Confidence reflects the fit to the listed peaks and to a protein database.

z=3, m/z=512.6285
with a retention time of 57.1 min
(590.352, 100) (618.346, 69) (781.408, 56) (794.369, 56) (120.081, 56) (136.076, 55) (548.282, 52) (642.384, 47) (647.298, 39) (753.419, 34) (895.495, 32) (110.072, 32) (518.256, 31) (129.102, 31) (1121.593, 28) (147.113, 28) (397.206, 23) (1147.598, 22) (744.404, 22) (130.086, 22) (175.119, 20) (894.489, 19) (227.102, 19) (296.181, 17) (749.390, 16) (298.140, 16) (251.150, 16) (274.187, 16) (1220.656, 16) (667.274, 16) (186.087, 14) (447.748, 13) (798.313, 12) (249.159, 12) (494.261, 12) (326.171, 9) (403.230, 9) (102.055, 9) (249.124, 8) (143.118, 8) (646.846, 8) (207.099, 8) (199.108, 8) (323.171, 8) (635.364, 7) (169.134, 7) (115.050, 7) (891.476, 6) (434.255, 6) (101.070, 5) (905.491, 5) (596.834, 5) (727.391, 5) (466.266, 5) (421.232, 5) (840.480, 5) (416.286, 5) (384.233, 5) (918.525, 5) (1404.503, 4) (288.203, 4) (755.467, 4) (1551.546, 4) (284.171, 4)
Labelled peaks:
  102.055 Imm-E
  110.072 Imm-H
  129.102 y1-H2O+
  130.086 y1-NH3+
  136.076 Imm-Y
  147.113 y1+
  326.171 PEV internal
  384.233 b3+
  397.206 PEVA internal
  416.286 y4+
  447.748 b7++
  590.352 a5+
  618.346 b5+
  642.384 y6+
  753.419 a6+
  755.467 y7+
  781.408 b6+
  894.489 b7+
  918.525 y8+
Interpretation: LRNPHYLPEVAVK (prob. 0.99)
Molecular formula: C71H114N20O18
Theoretical neutral mass: 1534.8620 Da
Protein's organism: Drosophila melanogaster
Order taken from the database: L1-N3, P4-H5, P8-E9, V10-V12
Apparently also in the isolation window: KYMEDMVGGQGNVLTHHK, 4+, precursor 511.75. Ions: y2+ 284.171, y3+ 421.232, y5+ 635.364, b5+ 667.274, b6+ 798.313, y8+ 905.491, y11+ 1147.598

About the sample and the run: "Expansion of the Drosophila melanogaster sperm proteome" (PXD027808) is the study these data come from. Species sampled: Drosophila melanogaster. Digested with trypsin. Tandem mass spectra were obtained on Q Exactive.